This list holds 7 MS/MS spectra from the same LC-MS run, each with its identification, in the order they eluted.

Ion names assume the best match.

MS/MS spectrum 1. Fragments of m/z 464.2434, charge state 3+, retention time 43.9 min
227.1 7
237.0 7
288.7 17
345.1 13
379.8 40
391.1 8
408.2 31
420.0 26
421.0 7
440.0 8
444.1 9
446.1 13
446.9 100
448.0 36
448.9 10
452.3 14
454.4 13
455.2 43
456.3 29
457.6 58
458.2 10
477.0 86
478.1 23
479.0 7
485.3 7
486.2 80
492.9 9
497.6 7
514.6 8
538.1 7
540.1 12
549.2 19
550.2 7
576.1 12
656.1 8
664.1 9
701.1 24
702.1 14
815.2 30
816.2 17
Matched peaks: y4+ = 420.0, y5+ = 477.0, y6+ = 576.1, y6++ = 288.7, y9++ = 444.1, b8+ = 815.2, b8++ = 408.2, b9++ = 457.6, b10++ = 486.2, b11++ = 514.6, b12-H2O++ = 549.2, y7++ or y3-H2O+ = 345.1, y4+ M+1 = 421.0, y5+ M+1 = 478.1, b8+ M+1 = 816.2
Peptide: SSVDDVVLVGGSTR
Match confidence: 0.90
Other contenders: none found
Molecular formula: C57H99N17O23; Explained intensity: 49%

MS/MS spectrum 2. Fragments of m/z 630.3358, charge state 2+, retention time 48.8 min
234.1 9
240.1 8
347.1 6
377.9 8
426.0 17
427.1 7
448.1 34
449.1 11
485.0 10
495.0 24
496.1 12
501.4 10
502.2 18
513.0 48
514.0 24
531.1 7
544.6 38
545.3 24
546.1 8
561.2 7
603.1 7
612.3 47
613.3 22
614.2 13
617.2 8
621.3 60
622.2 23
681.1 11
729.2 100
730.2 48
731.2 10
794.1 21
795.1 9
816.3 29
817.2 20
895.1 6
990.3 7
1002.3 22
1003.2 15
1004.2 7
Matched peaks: y2+ = 234.1, y3+ = 347.1, y4+ = 448.1, y5+ = 561.2, y7+ = 729.2, y8+ = 816.3, y9+ = 1002.3, b4+ = 531.1, b2-H2O+ = 240.1, b3-H2O+ = 426.0, b4-H2O+ = 513.0, b6-H2O+ = 681.1, b7-H2O+ = 794.1, b8-H2O+ = 895.1, parent-H2O++ = 621.3, y4+ M+1 = 449.1, y7+ M+1 = 730.2, b7-H2O+ M+1 = 795.1, y9+ M+1 = 1003.2
Peptide: EQWSPALTISK
Match confidence: 0.95
Other contenders: none found
Molecular formula: C57H90N14O18; Explained intensity: 57%

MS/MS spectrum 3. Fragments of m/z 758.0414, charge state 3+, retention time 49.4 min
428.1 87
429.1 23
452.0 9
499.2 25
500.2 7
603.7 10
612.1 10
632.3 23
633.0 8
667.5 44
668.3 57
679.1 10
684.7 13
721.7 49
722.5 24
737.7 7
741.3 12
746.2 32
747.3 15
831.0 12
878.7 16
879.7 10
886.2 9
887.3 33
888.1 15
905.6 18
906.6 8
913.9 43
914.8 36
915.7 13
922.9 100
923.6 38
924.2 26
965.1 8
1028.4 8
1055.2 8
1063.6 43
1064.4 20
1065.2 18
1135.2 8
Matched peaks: y4+ = 428.1, y5+ = 499.2, y12++ = 668.3, b15++ = 831.0, b16++ = 887.3, b17++ = 922.9, b19++ = 1028.4, b20++ = 1063.6, b16-H2O++ = 878.7, b17-H2O++ = 913.9, y4+ M+1 = 429.1, y5+ M+1 = 500.2
Peptide: SDLHIVSNASC[Carbamidomethyl]TTNC[Carbamidomethyl]LAPLAK
Match confidence: 0.90
Other contenders: none found
Molecular formula: C94H158N28O33S2; Explained intensity: 48%

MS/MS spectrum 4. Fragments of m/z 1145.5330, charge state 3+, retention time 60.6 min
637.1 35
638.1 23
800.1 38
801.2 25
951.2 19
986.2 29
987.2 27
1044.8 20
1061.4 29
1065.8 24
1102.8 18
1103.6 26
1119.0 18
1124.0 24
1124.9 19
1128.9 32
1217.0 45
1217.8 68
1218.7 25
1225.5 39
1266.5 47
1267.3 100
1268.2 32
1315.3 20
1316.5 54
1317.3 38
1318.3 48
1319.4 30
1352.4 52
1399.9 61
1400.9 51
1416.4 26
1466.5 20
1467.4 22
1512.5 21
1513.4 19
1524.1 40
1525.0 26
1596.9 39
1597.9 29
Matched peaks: y6+ = 637.1, y7+ = 800.1, y8+ = 986.2, y21++ = 1124.0, y23++ = 1217.0, y24++ = 1266.5, y25++ = 1316.5, y28++ = 1466.5, y29++ = 1524.1, y30++ = 1596.9, y31+++ = 1102.8, b19++ = 951.2, b21++ = 1061.4, b25++ = 1225.5, b26++ = 1318.3, b27++ = 1399.9, b29++ = 1512.5, y7+ M+1 = 801.2
Peptide: GAIM[Oxidation]DTQAVVEGC[Carbamidomethyl]SSGHIAGYGGDVWYPQPAPK
Match confidence: 0.90
Other contenders: none found
Molecular formula: C150H224N40O49S2; Explained intensity: 46%

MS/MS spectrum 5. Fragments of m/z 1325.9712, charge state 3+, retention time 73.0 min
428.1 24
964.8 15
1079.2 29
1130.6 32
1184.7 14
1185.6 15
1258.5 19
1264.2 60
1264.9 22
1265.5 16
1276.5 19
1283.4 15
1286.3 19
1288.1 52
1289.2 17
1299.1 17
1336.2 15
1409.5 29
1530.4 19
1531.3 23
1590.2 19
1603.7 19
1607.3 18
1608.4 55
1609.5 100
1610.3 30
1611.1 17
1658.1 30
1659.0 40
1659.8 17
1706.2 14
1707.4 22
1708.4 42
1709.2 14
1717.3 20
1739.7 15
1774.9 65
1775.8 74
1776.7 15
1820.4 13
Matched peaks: y4+ = 428.1, y21++ = 1130.6, y25++ = 1409.5, y29++ = 1608.4, y30++ = 1658.1, y34+++ = 1264.2, b17++ = 964.8, b19++ = 1079.2, b31++ = 1739.7, b32++ = 1774.9, y23++ or b23-H2O++ = 1276.5
Peptide: DAPMFVVGVNEHEYKPDLDIVSNASC[Carbamidomethyl]TTNC[Carbamidomethyl]LAPLAK
Match confidence: 0.90
Other contenders: none found
Molecular formula: C172H271N45O57S3; Explained intensity: 34%

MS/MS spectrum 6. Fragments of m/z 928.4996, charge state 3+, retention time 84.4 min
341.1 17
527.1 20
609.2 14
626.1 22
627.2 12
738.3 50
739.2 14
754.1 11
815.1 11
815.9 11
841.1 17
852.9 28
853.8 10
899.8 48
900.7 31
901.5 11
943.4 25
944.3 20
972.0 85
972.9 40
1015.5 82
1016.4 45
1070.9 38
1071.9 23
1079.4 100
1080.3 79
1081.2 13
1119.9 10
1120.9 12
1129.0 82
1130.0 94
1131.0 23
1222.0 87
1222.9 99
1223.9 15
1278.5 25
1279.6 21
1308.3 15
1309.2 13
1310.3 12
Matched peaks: y12++ = 738.3, y15++ = 899.8, y16++ = 943.4, y17++ = 972.0, y18++ = 1015.5, y19++ = 1079.4, y20++ = 1129.0, y21++ = 1222.0, y21+++ = 815.1, y22++ = 1278.5, y22+++ = 852.9, b3+ = 341.1, b4+ = 527.1, b5+ = 626.1, b6+ = 754.1, b7+ = 841.1, b5-NH3+ = 609.2, b5+ M+1 = 627.2
Peptide: NLLWVQSGSPLIPLSEFREPEIMK
Match confidence: 0.90
Other contenders: none found
Molecular formula: C128H203N31O36S; Explained intensity: 53%

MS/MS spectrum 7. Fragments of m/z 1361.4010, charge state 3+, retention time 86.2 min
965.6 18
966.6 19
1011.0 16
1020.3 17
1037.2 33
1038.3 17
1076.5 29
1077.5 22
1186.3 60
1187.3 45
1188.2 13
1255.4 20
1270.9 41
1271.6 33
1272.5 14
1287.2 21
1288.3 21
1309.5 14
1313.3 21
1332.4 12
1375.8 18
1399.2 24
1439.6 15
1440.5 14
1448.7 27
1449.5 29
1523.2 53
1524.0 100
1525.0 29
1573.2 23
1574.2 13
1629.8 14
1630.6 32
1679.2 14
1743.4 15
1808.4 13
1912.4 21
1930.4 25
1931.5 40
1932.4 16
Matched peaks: y11+ = 1186.3, y12+ = 1287.2, y18++ = 965.6, y27++ = 1375.8, y30++ = 1523.2, y32++ = 1629.8, y33++ = 1679.2, y34++ = 1743.4, y37+++ = 1270.9, b10+ = 1037.2, b13+ = 1332.4, b22++ = 1076.5, b25++ = 1255.4, b29++ = 1448.7, y25-H2O++ = 1309.5, b21-H2O++ = 1011.0, b29-H2O++ = 1439.6, b10-NH3+ or b21++ = 1020.3, b10+ M+1 = 1038.3, y11+ M+1 = 1187.3, y12+ M+1 = 1288.3
Peptide: TGLPVEQVNVPVVGGHAGITILPLFSQATPAANLSEEDIK
Match confidence: 0.90
Other contenders: none found
Molecular formula: C183H297N47O58; Explained intensity: 51%

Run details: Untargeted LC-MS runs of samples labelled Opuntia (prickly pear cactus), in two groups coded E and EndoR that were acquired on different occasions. Digestion enzyme: trypsin. How were the ions fragmented? By CID. Fragment tolerance: 0.5 m/z.